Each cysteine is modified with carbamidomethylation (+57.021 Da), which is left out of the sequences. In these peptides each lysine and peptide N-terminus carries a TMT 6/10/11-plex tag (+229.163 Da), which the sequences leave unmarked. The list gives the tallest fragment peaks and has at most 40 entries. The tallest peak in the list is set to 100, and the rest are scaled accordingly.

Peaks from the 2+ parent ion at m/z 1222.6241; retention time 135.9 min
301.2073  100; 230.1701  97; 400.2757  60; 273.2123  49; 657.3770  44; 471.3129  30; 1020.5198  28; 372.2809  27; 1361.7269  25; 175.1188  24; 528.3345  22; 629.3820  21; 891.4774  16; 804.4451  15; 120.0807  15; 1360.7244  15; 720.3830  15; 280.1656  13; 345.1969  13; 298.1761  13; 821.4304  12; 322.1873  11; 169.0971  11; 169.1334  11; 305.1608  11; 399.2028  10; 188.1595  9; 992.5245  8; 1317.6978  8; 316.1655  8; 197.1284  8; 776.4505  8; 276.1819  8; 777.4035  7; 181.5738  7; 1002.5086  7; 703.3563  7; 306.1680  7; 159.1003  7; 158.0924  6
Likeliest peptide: AVAGEFSEPVTLETPAFM(ox)FR
Assignment confidence: 99%
PTMs: oxidation on M18 | Molecular formula: C109[13C]4H171N24[15N]O33S | Error: +1.6 ppm | Backbone bonds with an ion: 11 of 19 | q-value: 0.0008 | Source protein: Fibronectin type III and SPRY domain-containing protein 1 (Fsd1, Q7TPM6) | Position in protein: 252-271 | Taxon: Mus musculus | Observed mass: 2443.234 Da | Order not shown by the fragments: P9-T11, L12-M18
Peaks accounted for: b1 at 301.21 | tag ion at 230.17 | b2 at 400.28 | a1 at 273.21 | b5 at 657.38 | b3 at 471.31 | b8 at 1020.52 | a2 at 372.28 | y1 at 175.12 | b4 at 528.33 | a5 at 629.38 | b7 at 891.48 | b6 at 804.45 | imm(F) at 120.08 | y12-64 at 1360.72 | y6-64 at 720.38 | internal PVT-18 at 280.17 | internal PVT at 298.18 | y7-64 at 821.43 | y2 at 322.19 | internal PA at 169.10 | internal PV-28 at 169.13 | y2-17 at 305.16 | a8 at 992.52 | b11 at 1317.70 | internal PAF at 316.17 | internal PV at 197.13 | a6 at 776.45 | b8-18 at 1002.51 | y1-17 at 158.09

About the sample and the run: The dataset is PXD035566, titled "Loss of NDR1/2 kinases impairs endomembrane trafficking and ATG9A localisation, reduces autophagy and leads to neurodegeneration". Taxonomy: Mus musculus. Hippocampus lysis, trypsin digestion, TMT 10-plex labelling, pooling, C18 cleanup, sequential TiO2/Fe-NTA phosphoenrichment (flow-through for total proteome), high-pH reversed-phase fractionation; DDA on Orbitrap Eclipse with HCD MS2 or SPS MS3. Sample conditions: strain: C57BL/6J background; material: hippocampus; time: postnatal day 20; extract: total proteome (phospho-enrichment flow-through), high-pH reversed-phase fraction; tmt mix: 5 control and 5 Ndr1/2 double knockout hippocampi; fraction: high-pH fraction 4. Cleaved with trypsin. Fragmentation was carried out by HCD, with Orbitrap Eclipse as the instrument.